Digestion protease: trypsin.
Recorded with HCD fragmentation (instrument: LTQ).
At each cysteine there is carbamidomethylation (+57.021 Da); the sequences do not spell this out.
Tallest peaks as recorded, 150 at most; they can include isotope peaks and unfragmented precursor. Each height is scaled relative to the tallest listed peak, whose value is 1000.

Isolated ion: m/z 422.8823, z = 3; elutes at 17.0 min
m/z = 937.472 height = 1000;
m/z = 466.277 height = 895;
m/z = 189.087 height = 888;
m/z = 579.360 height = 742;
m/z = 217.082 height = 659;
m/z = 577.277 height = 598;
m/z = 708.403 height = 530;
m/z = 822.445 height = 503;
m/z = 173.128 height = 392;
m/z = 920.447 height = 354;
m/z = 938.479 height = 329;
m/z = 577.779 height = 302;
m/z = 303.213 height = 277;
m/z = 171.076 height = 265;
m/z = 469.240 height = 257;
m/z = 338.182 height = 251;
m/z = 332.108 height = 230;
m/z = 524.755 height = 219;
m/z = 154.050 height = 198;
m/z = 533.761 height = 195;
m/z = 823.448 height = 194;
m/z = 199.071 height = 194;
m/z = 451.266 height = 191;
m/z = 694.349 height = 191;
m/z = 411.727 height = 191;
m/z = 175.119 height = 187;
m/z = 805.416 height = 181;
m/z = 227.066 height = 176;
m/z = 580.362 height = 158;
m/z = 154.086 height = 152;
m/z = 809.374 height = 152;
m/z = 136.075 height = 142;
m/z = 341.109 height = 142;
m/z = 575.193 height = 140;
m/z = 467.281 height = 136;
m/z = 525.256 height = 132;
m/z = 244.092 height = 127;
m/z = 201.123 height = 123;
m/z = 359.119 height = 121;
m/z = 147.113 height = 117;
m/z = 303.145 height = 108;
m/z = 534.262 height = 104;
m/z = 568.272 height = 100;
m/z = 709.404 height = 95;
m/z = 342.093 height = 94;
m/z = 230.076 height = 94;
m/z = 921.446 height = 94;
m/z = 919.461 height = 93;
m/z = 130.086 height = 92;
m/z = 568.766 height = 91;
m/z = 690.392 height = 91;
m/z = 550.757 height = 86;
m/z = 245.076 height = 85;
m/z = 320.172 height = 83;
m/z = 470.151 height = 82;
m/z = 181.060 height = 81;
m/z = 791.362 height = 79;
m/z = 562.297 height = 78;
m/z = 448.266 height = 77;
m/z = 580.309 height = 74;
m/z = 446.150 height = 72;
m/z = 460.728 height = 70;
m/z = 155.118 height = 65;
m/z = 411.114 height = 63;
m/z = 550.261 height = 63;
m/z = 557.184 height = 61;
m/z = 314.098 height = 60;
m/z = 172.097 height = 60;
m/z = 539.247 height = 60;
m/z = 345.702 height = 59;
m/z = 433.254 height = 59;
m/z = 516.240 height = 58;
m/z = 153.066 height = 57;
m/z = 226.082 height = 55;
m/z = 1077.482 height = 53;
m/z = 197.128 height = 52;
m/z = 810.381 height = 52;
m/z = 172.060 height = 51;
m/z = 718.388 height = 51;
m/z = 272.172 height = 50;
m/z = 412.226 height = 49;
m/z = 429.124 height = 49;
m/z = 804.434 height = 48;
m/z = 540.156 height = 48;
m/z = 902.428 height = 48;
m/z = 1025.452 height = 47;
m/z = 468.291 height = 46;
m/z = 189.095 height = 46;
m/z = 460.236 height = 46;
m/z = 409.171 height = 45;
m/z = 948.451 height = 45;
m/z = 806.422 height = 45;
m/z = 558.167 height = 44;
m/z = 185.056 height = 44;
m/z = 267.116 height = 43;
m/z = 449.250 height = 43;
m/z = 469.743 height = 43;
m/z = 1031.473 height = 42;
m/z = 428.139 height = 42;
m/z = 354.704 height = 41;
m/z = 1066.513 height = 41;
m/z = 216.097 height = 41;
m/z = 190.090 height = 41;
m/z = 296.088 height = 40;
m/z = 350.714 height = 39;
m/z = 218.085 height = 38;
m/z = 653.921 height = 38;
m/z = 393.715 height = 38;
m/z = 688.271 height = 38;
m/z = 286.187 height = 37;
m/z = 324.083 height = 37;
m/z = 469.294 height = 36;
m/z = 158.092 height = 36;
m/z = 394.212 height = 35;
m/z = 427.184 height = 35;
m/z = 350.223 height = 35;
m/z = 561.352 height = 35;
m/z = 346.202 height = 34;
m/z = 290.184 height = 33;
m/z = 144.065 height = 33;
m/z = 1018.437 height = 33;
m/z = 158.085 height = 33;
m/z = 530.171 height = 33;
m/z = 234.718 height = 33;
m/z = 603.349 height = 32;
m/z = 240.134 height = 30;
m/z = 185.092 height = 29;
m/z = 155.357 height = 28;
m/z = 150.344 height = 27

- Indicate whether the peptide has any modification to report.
  No reportable modification.

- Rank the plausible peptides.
  LSEDNELYRK
Conf.: very strong

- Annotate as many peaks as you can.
  * 130.086 = y1-NH3
* 136.075 = imm. Y
* 147.113 = y1
* 173.128 = a2
* 189.087 = int. SE-CO
* 190.090 = int. SE-CO isotope
* 199.071 = int. SE-H2O
* 201.123 = b2
* 216.097 = int. NE-CO
* 217.082 = int. SE
* 218.085 = int. SE isotope
* 226.082 = int. NE-H2O
* 227.066 = int. ED-H2O
* 230.076 = int. DN
* 244.092 = int. NE
* 245.076 = int. ED
* 286.187 = y2-NH3
* 290.184 = y4++
* 303.213 = y2
* 314.098 = int. SED-H2O
* 320.172 = int. YR
* 332.108 = int. SED
* 341.109 = int. EDN-H2O
* 345.702 = y5-H2O++
* 346.202 = y5-H2O++ isotope
* 354.704 = y5++
* 359.119 = int. EDN
* 411.727 = y6++
* 412.226 = y6++ isotope
* 427.184 = b4-H2O
* 433.254 = int. LYR
* 446.150 = int. SEDN
* 448.266 = y3-H2O
* 449.250 = y3-NH3
* 460.236 = y7-H2O++
* 460.728 = y7-NH3++
* 466.277 = y3
* 467.281 = y3 isotope
* 469.240 = y7++
* 469.743 = y7++ isotope
* 524.755 = y8-H2O++
* 525.256 = y8-H2O++ isotope
* 533.761 = y8++
* 534.262 = y8++ isotope
* 561.352 = y4-H2O
* 562.297 = int. ELYR
* 568.272 = y9-H2O++
* 568.766 = y9-NH3++
* 577.277 = y9++
* 577.779 = y9++ isotope
* 579.360 = y4
* 580.362 = y4 isotope
* 688.271 = b6
* 690.392 = y5-H2O
* 708.403 = y5
* 709.404 = y5 isotope
* 804.434 = y6-H2O
* 805.416 = y6-NH3
* 806.422 = y6-NH3 isotope
* 822.445 = y6
* 823.448 = y6 isotope
* 919.461 = y7-H2O
* 920.447 = y7-NH3
* 921.446 = y7-NH3 isotope
* 937.472 = y7
* 938.479 = y7 isotope
* 1066.513 = y8

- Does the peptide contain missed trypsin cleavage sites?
  Yes; the enzyme missed 1, after R9.

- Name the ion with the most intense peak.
  Ion y7 is the peak at m/z 937.472: the last 7 residues (DNELYRK), charge 1+.

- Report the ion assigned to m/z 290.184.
  m/z 290.184 is due to y4++, that is, the last 4 residues (LYRK), charge 2+.